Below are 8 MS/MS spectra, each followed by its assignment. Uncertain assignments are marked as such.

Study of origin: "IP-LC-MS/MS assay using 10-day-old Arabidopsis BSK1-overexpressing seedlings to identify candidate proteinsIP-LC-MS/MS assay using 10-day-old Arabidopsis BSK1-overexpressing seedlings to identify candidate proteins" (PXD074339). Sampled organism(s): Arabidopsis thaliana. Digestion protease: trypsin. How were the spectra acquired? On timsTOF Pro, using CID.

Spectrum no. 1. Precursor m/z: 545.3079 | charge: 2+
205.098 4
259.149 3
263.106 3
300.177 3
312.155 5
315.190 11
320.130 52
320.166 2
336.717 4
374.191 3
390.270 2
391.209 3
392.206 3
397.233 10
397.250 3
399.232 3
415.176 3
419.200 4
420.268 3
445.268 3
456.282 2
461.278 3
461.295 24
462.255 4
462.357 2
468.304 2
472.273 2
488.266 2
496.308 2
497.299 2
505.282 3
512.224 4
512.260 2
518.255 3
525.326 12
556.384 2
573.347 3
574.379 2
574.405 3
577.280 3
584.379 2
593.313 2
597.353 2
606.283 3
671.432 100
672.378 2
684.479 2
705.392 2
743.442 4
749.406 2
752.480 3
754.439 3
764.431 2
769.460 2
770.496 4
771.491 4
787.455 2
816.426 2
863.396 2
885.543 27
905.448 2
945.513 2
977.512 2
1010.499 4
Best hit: GFDVPLWKK
Probability correct: 0.99
Mass error: -0.6 ppm
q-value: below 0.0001
Measured neutral mass: 1088.601 Da
Interpreted peaks: y3 +WKK = 461.295, y4 +L = 574.379, y5 +P = 671.432, y6 +V = 770.496, y7 +D = 885.543, b2 +GF = 205.098, b3 +D = 320.130, b4 +V = 419.200, int(FD) = 263.106, int(PLWK) = 525.326

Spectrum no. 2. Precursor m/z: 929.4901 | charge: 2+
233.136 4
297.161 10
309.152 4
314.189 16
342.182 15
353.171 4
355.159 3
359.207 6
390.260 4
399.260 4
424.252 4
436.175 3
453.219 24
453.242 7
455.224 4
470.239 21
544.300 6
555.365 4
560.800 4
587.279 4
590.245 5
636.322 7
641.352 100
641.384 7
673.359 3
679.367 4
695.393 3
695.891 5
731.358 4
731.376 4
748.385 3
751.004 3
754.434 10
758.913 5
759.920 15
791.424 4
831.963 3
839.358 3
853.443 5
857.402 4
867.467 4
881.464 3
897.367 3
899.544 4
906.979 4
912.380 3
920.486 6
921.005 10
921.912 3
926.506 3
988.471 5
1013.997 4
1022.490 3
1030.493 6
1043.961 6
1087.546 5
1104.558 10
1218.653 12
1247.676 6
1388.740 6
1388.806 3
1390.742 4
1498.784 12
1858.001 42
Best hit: AGNVQPYQFVLPPNWK
Probability correct: 0.90
Mass error: +4.5 ppm
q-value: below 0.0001
Measured neutral mass: 1856.966 Da
Interpreted peaks: y4 = 544.300, y5 +P = 641.352, y6 +L = 754.434, y11 = 1388.740, y12++ +Q = 758.913, b4 = 342.182, b5 +Q = 470.239, b10 = 1104.558, b5-NH3 = 453.219, b9-NH3 = 988.471, b10-NH3 = 1087.546, precursor-H2O++ = 920.486

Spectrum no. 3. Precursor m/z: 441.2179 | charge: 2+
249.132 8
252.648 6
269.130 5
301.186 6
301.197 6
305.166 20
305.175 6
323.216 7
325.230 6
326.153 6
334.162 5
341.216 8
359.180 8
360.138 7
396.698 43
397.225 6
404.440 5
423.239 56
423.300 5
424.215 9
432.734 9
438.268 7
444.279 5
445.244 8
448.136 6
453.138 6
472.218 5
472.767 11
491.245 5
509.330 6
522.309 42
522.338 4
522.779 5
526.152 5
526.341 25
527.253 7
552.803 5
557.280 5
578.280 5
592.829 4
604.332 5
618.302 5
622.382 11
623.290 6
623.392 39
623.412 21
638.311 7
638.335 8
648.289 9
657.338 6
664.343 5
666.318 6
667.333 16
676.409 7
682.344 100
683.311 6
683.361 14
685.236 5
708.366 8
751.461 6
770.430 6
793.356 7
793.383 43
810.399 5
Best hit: AQC[Carbamidomethyl]VTFR
Probability correct: 0.99
Mass error: -1.4 ppm
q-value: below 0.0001
Measured neutral mass: 880.421 Da
Interpreted peaks: y3 +TFR = 423.239, y4 +V = 522.309, y5 +C[Carbamidomethyl] = 682.344, y6 +Q = 810.399, b3 +AQC[Carbamidomethyl] = 360.138, y2-NH3 = 305.166, y4-H2O++ = 252.648, y5-H2O = 664.343, y6-NH3 = 793.383, y6-H2O++ = 396.698

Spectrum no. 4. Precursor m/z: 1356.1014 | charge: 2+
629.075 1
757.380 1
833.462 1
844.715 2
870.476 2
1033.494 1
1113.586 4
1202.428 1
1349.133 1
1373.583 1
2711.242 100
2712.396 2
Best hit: LGLTEDQIENPQSSC[Carbamidomethyl]GSC[Carbamidomethyl]GLGDAFR
Probability correct: 0.60
Measured neutral mass: 2710.188 Da
Interpreted peaks: y13 = 1373.583, b7 = 757.380

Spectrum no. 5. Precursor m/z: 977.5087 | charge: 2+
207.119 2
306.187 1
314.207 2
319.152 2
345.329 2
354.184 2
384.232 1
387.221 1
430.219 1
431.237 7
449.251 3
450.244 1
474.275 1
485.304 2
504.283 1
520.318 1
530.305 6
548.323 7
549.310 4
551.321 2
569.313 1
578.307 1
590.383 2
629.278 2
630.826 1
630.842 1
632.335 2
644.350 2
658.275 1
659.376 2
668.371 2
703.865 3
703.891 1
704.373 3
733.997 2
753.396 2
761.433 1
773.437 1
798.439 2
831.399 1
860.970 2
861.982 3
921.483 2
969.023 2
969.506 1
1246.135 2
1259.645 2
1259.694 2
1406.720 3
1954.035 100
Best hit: SFTLVFPESWKQESLR
Probability correct: 0.90
Mass error: +1.7 ppm
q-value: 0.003
Measured neutral mass: 1953.003 Da
Interpreted peaks: y4 = 504.283, y5 +Q = 632.335, y10 = 1259.645, y11 +F = 1406.720, y11++ = 703.865, y12++ +V = 753.396, b4 = 449.251, b8 = 921.483, b4-H2O = 431.237, b5-H2O = 530.305, a2 = 207.119, precursor = 1954.035, y11++ M+1 = 704.373

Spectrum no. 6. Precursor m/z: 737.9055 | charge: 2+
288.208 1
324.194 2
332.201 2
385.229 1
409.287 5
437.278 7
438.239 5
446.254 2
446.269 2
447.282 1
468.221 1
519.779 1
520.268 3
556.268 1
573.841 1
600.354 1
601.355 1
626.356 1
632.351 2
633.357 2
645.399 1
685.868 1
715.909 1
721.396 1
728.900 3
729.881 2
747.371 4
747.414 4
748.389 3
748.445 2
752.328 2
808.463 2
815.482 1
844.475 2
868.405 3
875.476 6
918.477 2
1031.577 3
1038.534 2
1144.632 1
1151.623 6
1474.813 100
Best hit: [Gln->pyro-Glu]-QIVLYKDGEGTLR
Probability correct: 0.90
Mass error: +9.3 ppm
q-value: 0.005
Measured neutral mass: 1473.796 Da
Interpreted peaks: y2 +LR = 288.208, y4 +GT = 446.269, y6 +GE = 632.351, y7 +D = 747.371, y8 +K = 875.476, y8++ = 438.239, y9 +Y = 1038.534, y9++ = 519.779, y10 +L = 1151.623, b3 +[Gln->pyro-Glu]-QIV = 324.194, b4 +L = 437.278, b5 +Y = 600.354, a4 = 409.287, precursor-H2O++ = 728.900, precursor = 1474.813

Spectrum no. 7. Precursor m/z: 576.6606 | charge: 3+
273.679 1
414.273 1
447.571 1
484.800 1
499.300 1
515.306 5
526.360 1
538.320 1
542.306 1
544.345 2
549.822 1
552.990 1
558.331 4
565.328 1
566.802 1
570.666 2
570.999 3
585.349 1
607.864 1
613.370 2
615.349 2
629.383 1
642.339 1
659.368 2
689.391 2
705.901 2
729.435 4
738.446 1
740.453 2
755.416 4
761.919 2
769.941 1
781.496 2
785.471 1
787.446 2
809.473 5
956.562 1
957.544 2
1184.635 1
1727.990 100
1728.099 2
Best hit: ATQGRVPVFLDGGVRR
Probability correct: 0.90
Mass error: +0.5 ppm
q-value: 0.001
Measured neutral mass: 1726.960 Da
Interpreted peaks: y6 = 659.368, y11++ = 607.864, b8 = 809.473, b11 +FLD = 1184.635, y6-NH3 = 642.339, y7-NH3 = 755.416, y13-NH3++ = 705.901, y14-NH3++ = 769.941, precursor-H2O+++ = 570.666, precursor-H2O+++ M+1 = 570.999

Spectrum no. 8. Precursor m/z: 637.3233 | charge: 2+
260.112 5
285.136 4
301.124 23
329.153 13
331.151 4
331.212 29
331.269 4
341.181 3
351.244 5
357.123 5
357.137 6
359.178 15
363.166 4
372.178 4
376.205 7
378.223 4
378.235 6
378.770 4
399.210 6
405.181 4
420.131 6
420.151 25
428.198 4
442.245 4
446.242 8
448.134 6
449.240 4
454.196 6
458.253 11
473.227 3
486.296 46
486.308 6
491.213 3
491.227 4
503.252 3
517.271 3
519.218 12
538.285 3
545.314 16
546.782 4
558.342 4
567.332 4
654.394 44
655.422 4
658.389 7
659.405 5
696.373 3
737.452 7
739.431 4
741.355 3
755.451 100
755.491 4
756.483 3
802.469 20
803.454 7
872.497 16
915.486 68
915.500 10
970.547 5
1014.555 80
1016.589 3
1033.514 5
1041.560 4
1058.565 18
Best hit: VC[Carbamidomethyl]VC[Carbamidomethyl]PIVDGVR
Probability correct: 0.99
Mass error: +0.1 ppm
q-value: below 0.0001
Measured neutral mass: 1272.632 Da
Interpreted peaks: y3 +GVR = 331.212, y4 +D = 446.242, y5 +V = 545.314, y6 +I = 658.389, y7 +P = 755.451, y7++ = 378.223, y8 +C[Carbamidomethyl] = 915.486, y8++ = 458.253, y9 +V = 1014.555, b2 +VC[Carbamidomethyl] = 260.112, b3 +V = 359.178, b4 +C[Carbamidomethyl] = 519.218, y7-H2O = 737.452, y8-H2O++ = 449.240, a4 = 491.213